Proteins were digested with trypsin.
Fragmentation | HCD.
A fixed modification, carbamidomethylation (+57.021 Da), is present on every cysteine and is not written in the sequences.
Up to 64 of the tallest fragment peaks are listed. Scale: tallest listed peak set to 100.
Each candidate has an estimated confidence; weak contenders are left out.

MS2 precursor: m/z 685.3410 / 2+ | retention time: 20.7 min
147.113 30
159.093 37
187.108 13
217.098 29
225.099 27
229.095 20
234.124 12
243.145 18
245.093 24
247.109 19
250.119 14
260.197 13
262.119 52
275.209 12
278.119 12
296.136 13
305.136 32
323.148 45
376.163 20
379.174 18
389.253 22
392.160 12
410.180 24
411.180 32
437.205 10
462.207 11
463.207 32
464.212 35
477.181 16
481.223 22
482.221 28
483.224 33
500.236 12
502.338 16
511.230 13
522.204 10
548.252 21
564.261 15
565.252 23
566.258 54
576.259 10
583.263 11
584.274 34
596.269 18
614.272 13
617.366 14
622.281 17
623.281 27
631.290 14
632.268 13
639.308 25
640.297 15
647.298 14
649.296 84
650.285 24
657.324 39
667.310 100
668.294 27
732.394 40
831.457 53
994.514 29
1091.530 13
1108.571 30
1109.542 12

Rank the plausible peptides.
FNNYVDDINKK
Match probability: 0.99
Other contenders: none

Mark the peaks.
- y7, 831.457
- b2, 262.119
- y6, 732.394
- y1, 147.113
- y9, 1108.571
- y8, 994.514
- b2-NH3, 245.093
- y3, 389.253
- b3, 376.163
- y4, 502.338
- y5, 617.366
- y9-NH3, 1091.530
- a2, 234.124
- y2, 275.209
- NNY internal, 392.160
- b4-NH3, 522.204

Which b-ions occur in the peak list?
b2 and b3.

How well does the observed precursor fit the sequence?
The mass error is 0.0 ppm, as the calculated m/z is 685.3410.

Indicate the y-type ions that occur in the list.
y1, y2, y3, y4, y5, y6, y7, y8 and y9.

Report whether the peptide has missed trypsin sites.
1, namely after K10.